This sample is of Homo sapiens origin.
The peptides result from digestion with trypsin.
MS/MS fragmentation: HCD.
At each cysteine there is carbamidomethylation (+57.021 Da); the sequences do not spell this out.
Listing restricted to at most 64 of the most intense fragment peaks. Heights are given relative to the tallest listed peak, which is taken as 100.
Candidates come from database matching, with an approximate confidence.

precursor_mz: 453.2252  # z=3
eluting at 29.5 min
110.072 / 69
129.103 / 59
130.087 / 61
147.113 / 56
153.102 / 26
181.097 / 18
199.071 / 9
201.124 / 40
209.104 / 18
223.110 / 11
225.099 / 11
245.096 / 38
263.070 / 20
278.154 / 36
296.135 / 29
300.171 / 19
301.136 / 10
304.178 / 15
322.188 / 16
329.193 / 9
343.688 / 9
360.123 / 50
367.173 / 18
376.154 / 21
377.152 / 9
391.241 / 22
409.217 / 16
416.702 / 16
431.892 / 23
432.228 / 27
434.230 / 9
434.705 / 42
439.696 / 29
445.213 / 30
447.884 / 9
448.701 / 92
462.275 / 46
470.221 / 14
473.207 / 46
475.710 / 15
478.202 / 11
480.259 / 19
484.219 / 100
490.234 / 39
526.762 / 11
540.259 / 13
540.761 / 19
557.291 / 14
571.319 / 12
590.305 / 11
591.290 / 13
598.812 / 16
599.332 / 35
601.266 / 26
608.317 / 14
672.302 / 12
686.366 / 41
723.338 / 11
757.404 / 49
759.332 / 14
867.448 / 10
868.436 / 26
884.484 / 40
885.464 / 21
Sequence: PM[+15.9949]DIQASHALMK
Certainty: confident, 99%
Monoisotopic mass: 1356.6530 Da; Explained intensity: 75%; From protein: Gastrin-releasing peptide receptor (GRPR, P30550); Residues: 145-156; Organism: Homo sapiens; Measured neutral mass: 1356.654 Da; Order taken from the database: P1-M2
Marked peaks:
y1	147.11
y2	278.15
y3	391.24
y4	462.28
y5	599.33
y5²⁺	300.17
y6	686.37
y6²⁺	343.69
y7	757.40
y8	885.46
y10²⁺	557.29
b2	245.10
b3	360.12
b4	473.21
b5	601.27
b6	672.30
b7	759.33
b8²⁺	448.70
b9²⁺	484.22
b10²⁺	540.76
y1-H2O	129.10
y1-NH3	130.09
y8-H2O	867.45
y8-NH3	868.44
y8-H2O²⁺	434.23
b2-CH4SO	181.10
b8-H2O²⁺	439.70
b9-NH3²⁺	475.71
a4	445.21
prec-CH4SO³⁺	431.89
internal-HA	209.10
internal-SH	225.10
internal-M[+15.9949]D	263.07
internal-ASH	296.14
internal-HAL	322.19
internal-ASHA	367.17
internal-M[+15.9949]DI	376.15
internal-SHAL	409.22
imm. H	110.07
prec-CH4SO³⁺ M+1	432.23